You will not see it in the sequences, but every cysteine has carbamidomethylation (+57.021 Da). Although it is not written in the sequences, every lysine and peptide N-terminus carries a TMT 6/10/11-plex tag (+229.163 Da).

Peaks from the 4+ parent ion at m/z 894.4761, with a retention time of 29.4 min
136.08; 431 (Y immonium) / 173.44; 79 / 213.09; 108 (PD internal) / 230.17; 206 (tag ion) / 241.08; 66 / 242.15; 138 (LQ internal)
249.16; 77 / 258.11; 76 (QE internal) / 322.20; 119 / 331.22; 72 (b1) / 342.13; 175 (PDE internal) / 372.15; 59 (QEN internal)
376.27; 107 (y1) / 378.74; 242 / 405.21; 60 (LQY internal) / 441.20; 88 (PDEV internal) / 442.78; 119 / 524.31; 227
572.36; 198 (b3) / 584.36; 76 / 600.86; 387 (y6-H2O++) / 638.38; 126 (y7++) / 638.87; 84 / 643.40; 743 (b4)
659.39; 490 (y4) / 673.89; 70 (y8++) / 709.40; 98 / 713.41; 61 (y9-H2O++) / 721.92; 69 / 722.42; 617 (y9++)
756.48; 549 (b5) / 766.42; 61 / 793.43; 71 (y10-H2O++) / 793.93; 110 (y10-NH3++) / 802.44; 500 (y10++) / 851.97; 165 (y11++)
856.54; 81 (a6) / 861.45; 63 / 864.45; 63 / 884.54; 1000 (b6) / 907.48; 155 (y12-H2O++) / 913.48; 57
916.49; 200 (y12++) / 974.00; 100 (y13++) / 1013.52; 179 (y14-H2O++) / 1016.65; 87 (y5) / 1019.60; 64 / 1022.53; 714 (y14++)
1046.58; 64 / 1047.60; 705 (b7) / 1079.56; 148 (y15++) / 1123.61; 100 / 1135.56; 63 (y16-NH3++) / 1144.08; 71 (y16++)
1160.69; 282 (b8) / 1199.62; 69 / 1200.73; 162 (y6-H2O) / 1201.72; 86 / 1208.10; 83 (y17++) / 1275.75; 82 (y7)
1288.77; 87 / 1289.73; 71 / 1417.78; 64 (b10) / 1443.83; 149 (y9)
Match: TLQALQYIQENPDEVCPAGW(ox)KPGEK
Est. probability: 75%
Could also be: none of these 25%
Observed mass: 3573.875 Da

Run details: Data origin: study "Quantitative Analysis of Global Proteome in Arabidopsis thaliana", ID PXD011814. The sample is from Arabidopsis thaliana. Recorded for this sample: material: seedling. The enzyme used for digestion was trypsin. Mass spectrometer: Q Exactive. Fragmentation method: HCD.